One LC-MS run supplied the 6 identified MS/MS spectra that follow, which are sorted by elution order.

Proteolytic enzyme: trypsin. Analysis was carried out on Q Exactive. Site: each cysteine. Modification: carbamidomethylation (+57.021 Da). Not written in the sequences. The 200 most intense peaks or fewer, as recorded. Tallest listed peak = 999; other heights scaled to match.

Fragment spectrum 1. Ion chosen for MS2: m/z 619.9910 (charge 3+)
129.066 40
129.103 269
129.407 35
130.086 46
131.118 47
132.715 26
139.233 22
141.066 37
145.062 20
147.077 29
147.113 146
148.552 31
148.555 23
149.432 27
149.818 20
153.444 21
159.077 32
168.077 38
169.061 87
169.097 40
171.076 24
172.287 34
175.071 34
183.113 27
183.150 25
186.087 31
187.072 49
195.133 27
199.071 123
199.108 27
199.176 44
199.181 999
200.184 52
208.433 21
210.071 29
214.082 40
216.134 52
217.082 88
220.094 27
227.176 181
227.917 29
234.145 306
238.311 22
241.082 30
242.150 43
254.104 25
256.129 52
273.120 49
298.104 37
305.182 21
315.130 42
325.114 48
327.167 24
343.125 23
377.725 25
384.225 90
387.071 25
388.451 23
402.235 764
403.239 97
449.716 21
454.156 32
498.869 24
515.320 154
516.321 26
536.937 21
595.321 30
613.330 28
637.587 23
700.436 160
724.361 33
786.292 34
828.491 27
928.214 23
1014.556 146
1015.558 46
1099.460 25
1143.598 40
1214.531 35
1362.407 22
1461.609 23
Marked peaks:
y1-18: 129.103
y1-17: 130.086
internal AS-18: 141.066
internal GS: 145.062
internal SS-28: 147.077
y1: 147.113
internal AS: 159.077
internal EG-18: 169.061
internal PA: 169.097
internal SS: 175.071
internal QG: 186.087
internal EG: 187.072
internal SE-18: 199.071
a2: 199.181
a2 13C: 200.184
y2-18: 216.134
internal SE: 217.082
b2: 227.176
y2: 234.145
internal LQ: 242.150
internal PAS: 256.129
internal QGS: 273.120
y3: 305.182
internal GEQ: 315.130
y4-18: 384.225
y4: 402.235
y4 13C: 403.239
y5: 515.320
y5 13C: 516.321
y7: 700.436
y8: 828.491
y10: 1014.556
y10 13C: 1015.558
y11: 1143.598
Call: LLQGSSEEGEQGKLPASK, 0.99
PTMs: none; Precursor error: +1.7 ppm; Explained intensity: 77%; Backbone bonds with an ion: 10 of 17; Precursor neutral mass: 1856.951 Da; Residues the ladder does not order: Q3-E7, G9-E10, G12-K13

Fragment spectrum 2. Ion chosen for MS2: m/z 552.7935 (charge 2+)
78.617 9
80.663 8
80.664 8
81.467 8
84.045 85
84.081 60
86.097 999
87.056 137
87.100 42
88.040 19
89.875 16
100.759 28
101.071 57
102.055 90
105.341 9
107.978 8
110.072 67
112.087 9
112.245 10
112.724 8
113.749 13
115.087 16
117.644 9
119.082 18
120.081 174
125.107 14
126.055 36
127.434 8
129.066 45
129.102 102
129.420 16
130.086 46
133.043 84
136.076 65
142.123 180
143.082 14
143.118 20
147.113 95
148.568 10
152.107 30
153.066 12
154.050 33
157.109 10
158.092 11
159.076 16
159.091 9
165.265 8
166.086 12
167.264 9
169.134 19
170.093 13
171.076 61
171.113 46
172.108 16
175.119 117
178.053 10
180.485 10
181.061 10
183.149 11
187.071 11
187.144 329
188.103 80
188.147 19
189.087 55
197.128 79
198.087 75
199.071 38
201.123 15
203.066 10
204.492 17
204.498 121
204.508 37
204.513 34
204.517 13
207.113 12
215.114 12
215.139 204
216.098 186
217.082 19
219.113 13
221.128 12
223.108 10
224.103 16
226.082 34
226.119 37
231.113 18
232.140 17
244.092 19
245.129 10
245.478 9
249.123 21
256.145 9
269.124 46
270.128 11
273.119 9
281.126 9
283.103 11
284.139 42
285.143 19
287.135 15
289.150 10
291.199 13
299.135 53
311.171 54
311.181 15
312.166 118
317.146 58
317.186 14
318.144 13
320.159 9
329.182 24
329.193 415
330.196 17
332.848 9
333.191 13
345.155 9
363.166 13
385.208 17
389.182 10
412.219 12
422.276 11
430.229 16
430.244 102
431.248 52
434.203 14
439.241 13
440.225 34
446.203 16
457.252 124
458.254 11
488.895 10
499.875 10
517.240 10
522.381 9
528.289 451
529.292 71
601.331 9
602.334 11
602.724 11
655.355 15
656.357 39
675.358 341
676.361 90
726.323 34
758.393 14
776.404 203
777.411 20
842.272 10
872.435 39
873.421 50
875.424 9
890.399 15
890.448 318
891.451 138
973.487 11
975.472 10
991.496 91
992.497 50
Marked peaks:
imm Q-17: 84.045
imm L/I: 86.097
imm N: 87.056
imm L/I 13C: 87.100
imm Q: 101.071
imm R-17: 112.087
imm F: 120.081
y1-18: 157.109
y1-17: 158.092
y1: 175.119
a2: 187.144
internal TN-28: 188.103
a2 13C: 188.147
b2-18: 197.128
internal TN-18: 198.087
y2-17: 215.114
b2: 215.139
internal TN: 216.098
internal FA: 219.113
internal TF-28: 221.128
internal QP: 226.119
internal TF-18: 231.113
y2: 232.140
internal TF: 249.123
internal TNT-18: 299.135
b3-18: 311.171
y3-18: 311.181
y3-17: 312.166
internal TNT: 317.146
internal TFA: 320.159
b3: 329.182
y3: 329.193
y3 13C: 330.196
internal NTF-18: 345.155
internal NTF: 363.166
b4-18: 412.219
b4: 430.229
internal NTFA: 434.203
y4-18: 439.241
y4-17: 440.225
y4: 457.252
y4 13C: 458.254
y5: 528.289
y5 13C: 529.292
y6: 675.358
y6 13C: 676.361
y8-18: 872.435
y8-17: 873.421
y8: 890.448
y8 13C: 891.451
y9-18: 973.487
y9: 991.496
y9 13C: 992.497
Call: ITNTFAQPGR, 0.99
PTMs: none; Precursor error: +0.1 ppm; Explained intensity: 66%; Backbone bonds with an ion: 9 of 9; Precursor neutral mass: 1103.572 Da; Residues the ladder does not order: none

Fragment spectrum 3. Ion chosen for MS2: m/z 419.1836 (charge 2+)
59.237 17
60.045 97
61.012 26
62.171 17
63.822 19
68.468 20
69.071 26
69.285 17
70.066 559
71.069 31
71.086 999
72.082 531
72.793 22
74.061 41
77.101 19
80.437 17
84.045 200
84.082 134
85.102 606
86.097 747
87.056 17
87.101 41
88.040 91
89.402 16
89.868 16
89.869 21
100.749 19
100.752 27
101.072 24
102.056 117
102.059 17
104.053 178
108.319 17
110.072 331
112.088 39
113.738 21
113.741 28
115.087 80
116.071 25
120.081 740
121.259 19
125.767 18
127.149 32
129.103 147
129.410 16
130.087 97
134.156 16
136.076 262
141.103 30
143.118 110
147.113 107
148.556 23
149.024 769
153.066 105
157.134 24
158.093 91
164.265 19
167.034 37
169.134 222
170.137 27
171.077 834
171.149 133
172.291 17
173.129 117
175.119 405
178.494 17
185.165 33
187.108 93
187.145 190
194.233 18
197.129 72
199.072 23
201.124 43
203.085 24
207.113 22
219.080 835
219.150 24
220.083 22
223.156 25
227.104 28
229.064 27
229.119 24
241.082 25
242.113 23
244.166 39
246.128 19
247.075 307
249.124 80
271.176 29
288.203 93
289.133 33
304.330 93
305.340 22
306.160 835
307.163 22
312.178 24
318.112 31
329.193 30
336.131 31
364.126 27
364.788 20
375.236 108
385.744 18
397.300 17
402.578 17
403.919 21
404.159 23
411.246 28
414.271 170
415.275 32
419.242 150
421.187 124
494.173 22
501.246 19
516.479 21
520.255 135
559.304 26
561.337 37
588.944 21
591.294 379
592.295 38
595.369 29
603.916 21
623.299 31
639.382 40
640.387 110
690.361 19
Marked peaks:
imm V: 72.082
a1: 88.040
imm M: 104.053
imm R-17: 112.088
y1-17: 158.093
y1: 175.119
a2: 219.080
a2 13C: 220.083
b2-18: 229.064
b2: 247.075
y2-17: 289.133
y2: 306.160
y2 13C: 307.163
b3: 318.112
y3-17: 404.159
y3: 421.187
y4: 520.255
y5: 591.294
y5 13C: 592.295
Call: DMAVDMR, 0.95
PTMs: none; Precursor error: +0.7 ppm; Explained intensity: 28%; Backbone bonds with an ion: 5 of 6; Precursor neutral mass: 836.353 Da; Residues the ladder does not order: D1-M2

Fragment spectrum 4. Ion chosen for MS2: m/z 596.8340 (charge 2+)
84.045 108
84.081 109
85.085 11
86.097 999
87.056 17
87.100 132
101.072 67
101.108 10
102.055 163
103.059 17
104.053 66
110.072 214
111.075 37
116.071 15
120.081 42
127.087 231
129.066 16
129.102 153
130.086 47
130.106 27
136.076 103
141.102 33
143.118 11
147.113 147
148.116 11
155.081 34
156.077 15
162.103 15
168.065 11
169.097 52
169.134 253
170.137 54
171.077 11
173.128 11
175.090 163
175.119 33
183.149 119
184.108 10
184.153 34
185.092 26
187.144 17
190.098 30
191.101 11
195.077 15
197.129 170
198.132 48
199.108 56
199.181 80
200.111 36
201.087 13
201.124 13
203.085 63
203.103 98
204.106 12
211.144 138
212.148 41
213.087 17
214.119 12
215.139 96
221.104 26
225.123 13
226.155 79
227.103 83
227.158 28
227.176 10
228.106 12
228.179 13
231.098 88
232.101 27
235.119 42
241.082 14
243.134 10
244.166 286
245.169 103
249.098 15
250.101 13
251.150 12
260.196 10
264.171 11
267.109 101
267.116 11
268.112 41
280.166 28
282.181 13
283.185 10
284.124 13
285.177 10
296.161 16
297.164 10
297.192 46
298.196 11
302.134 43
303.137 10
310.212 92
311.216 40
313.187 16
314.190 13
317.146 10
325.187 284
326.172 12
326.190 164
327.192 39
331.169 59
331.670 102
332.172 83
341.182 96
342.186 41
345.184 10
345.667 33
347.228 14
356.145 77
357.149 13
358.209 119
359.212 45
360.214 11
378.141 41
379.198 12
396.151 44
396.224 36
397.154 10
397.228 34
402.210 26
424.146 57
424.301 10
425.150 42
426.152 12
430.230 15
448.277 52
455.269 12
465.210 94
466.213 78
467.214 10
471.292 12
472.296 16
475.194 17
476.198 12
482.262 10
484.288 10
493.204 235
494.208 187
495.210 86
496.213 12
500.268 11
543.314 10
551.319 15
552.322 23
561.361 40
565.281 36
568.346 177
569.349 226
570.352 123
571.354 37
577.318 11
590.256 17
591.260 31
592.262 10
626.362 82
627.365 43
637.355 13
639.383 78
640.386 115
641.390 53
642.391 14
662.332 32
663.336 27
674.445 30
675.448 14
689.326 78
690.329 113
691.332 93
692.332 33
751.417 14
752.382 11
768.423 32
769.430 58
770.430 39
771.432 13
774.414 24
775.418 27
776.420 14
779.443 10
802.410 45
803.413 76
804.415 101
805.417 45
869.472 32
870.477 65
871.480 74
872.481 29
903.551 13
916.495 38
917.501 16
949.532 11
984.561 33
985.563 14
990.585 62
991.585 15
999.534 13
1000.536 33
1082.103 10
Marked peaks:
imm Q-17: 84.045
imm K-17: 84.081
imm K-17 13C: 85.085
imm L/I: 86.097
imm L/I 13C: 87.100
imm Q: 101.072
imm K: 101.108
imm M: 104.053
y1-18: 129.102
y1-17: 130.086
y1-18 13C: 130.106
y1: 147.113
y1 13C: 148.116
a2: 175.090
b2: 203.085
y2: 260.196
internal STQ: 317.146
y3: 347.228
internal STQL: 430.230
y4: 448.277
y5: 561.361
y6: 674.445
y6 13C: 675.448
y8: 903.551
y9: 990.585
y9 13C: 991.585
Call: AMSTQLITSIK, 0.99
PTMs: none; Precursor error: +0.1 ppm; Explained intensity: 22%; Backbone bonds with an ion: 8 of 10; Precursor neutral mass: 1191.653 Da; Residues the ladder does not order: A1-M2, T4-Q5

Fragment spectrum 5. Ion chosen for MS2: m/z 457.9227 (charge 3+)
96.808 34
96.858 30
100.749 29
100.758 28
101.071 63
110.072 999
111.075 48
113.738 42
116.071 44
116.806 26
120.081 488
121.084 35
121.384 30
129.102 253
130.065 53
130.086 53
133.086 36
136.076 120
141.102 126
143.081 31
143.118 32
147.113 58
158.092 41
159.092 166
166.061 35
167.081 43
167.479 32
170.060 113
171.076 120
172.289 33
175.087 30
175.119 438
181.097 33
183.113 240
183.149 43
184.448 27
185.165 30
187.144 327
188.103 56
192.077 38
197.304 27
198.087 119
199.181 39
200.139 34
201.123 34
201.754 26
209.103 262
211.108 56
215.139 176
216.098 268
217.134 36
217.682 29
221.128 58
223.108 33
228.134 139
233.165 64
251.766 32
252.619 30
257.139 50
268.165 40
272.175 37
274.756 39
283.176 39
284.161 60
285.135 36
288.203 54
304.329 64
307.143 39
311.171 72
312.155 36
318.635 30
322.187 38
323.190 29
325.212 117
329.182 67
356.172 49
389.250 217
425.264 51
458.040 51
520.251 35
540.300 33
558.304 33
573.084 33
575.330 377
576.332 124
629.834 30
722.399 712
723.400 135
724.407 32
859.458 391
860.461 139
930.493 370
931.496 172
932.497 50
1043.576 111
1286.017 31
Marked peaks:
imm H: 110.072
imm H 13C: 111.075
imm F: 120.081
imm F 13C: 121.084
y1-17: 158.092
imm W: 159.092
y1: 175.119
internal TL-28: 187.144
internal NT-28: 188.103
internal NT-18: 198.087
a2: 200.139
internal AH: 209.103
b2-17: 211.108
internal TL: 215.139
internal NT: 216.098
b2: 228.134
internal HF-28: 257.139
internal HF: 285.135
y2: 288.203
b3-18: 311.171
b3-17: 312.155
internal LAH: 322.187
b3: 329.182
internal AHF: 356.172
y3: 389.250
y4-17: 558.304
y4: 575.330
y4 13C: 576.332
y10^2: 629.834
y5: 722.399
y5 13C: 723.400
y5 13C2: 724.407
y6: 859.458
y6 13C: 860.461
y7: 930.493
y7 13C: 931.496
y7 13C2: 932.497
y8: 1043.576
Call: INTLAHFWTIR, 0.99
PTMs: none; Precursor error: +0.3 ppm; Explained intensity: 70%; Backbone bonds with an ion: 10 of 10; Precursor neutral mass: 1370.746 Da; Residues the ladder does not order: none

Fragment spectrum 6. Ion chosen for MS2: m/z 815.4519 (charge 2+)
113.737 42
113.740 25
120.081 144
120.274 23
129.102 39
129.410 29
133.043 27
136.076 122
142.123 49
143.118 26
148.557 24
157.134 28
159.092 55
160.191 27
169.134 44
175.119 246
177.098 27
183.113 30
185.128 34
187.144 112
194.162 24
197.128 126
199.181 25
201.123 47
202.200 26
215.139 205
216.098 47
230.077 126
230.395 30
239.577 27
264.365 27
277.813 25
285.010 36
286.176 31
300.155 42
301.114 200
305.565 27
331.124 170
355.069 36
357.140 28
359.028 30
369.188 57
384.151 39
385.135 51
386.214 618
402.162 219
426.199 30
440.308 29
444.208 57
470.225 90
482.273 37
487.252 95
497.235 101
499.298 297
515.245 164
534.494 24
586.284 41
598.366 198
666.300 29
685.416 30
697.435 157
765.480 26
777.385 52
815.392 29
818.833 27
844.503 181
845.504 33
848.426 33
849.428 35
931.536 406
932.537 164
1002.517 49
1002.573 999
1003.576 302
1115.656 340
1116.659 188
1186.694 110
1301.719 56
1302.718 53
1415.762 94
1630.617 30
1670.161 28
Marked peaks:
imm F: 120.081
internal AI-28: 157.134
y1: 175.119
internal AI: 185.128
a2: 187.144
b2-18: 197.128
b2: 215.139
internal TN: 216.098
internal ND: 230.077
internal DAI: 300.155
internal NDA: 301.114
internal TND: 331.124
y3-17: 369.188
y3: 386.214
internal TNDA: 402.162
b4-18: 426.199
b4: 444.208
y4-17: 482.273
a5: 487.252
b5-18: 497.235
y4: 499.298
b5: 515.245
y5: 598.366
y6: 697.435
y7: 844.503
y7 13C: 845.504
y8: 931.536
y8 13C: 932.537
y9: 1002.573
y9 13C: 1003.576
y10: 1115.656
y10 13C: 1116.659
y11: 1186.694
y12: 1301.719
y12 13C: 1302.718
y13: 1415.762
Call: ITNDAIASFVVLPNR, 0.99
PTMs: none; Precursor error: +0.4 ppm; Explained intensity: 80%; Backbone bonds with an ion: 12 of 14; Precursor neutral mass: 1628.889 Da; Residues the ladder does not order: I1-T2, P13-N14